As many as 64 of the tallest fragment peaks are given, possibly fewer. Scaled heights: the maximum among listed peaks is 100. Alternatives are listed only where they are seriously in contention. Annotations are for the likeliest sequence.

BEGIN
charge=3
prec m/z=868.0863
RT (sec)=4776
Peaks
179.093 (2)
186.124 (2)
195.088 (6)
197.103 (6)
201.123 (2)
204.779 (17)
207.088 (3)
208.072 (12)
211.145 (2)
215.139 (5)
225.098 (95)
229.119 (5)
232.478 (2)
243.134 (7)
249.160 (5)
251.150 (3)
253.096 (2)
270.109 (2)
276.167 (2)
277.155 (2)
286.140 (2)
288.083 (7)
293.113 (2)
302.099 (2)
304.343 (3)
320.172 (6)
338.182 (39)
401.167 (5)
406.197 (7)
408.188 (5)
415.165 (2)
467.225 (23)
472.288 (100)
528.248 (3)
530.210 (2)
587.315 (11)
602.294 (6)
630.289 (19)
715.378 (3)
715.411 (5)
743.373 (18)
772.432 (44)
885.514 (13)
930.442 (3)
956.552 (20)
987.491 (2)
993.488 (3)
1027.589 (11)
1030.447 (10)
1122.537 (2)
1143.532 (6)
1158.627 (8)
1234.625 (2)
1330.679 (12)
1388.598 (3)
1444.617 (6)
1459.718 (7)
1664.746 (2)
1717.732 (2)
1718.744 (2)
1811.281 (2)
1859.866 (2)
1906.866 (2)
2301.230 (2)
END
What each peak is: y2 +TR (276.17) | y4 +PV (472.29) | y5 +D (587.32) | y6 +K (715.41) | y7 +G (772.43) | y8 +I (885.51) | y9 +A (956.55) | y10 +A (1027.59) | y11 +M (1158.63) | y13 +GD (1330.68) | y14 +E (1459.72) | y18 (1859.87) | y18^2+ (930.44) | b2 +SH (225.10) | b3 +L (338.18) | b4 +E (467.23) | b5 +Y (630.29) | b6 +I (743.37) | b9 +GDD (1030.45) | b10 +L (1143.53) | b13 +EGD (1444.62) | b16 +MAA (1717.73) | b2-H2O (207.09) | b3-H2O (320.17) | a2 (197.10) | a5 (602.29) | a6 (715.38) | internal-GK (186.12) | internal-VT (201.12) | internal-LE-CO (215.14) | internal-DL (229.12) | internal-LE (243.13) | internal-YI-CO (249.16) | internal-HL (251.15) | internal-YI (277.16) | internal-IGD (286.14) | internal-GDD (288.08) | internal-EY (293.11) | internal-EGD (302.10) | internal-IGDD (401.17) | internal-LEY (406.20) | b16 isotope (1718.74)
ID: SHLEYIGDDLEGDMAAIGKDPVTR
Estimated confidence: very high
Mods: none; Theoretical neutral mass: 2601.2381 Da; Mass error: -0.4 ppm; Share of listed intensity explained: 87%; Backbone bonds with an ion: 17 of 23; Neutral mass: 2601.237 Da; Cleavage: one end was not made by the enzyme; Order taken from the database: S1-H2, G7-D9, G12-D13, P21-V22, T23-R24

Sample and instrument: For digestion, trypsin was used. Recorded on Q Exactive.